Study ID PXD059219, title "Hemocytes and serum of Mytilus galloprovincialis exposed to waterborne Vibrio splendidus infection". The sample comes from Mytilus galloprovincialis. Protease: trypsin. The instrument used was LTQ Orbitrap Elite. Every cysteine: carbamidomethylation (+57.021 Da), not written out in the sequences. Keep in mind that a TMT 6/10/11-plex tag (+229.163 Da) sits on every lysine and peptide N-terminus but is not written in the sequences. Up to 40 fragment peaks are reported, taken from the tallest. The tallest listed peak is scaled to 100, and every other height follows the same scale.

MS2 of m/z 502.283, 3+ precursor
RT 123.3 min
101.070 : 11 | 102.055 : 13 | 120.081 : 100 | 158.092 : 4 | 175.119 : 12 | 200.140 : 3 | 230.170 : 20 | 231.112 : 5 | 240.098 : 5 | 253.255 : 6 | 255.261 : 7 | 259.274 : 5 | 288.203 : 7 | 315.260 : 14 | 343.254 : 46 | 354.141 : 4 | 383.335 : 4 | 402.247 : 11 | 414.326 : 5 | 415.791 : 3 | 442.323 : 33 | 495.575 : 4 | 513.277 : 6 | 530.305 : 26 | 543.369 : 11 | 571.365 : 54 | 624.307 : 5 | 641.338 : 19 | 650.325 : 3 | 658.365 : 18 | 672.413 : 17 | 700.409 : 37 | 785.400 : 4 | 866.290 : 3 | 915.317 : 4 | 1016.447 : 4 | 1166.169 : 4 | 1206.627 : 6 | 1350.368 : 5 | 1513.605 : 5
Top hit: IVEEFQQNLR (prob. 99%)
Modified residues: only the fixed ones
Theoretical neutral mass: 1503.8248 Da
Intensity explained: 84%
Bond coverage: 9 of 9
Stretches of unproven order: none
Assigned peaks: 101.07 is immonium Q, 102.06 is immonium E, 120.08 is immonium F, 158.09 is y1-NH3, 175.12 is y1, 230.17 is intact tag, 288.20 is y2, 315.26 is a1, 343.25 is b1, 402.25 is y3, 414.33 is a2, 442.32 is b2, 513.28 is y4-NH3, 530.31 is y4, 543.37 is a3, 571.37 is b3, 641.34 is y5-NH3, 658.37 is y5, 672.41 is a4, 700.41 is b4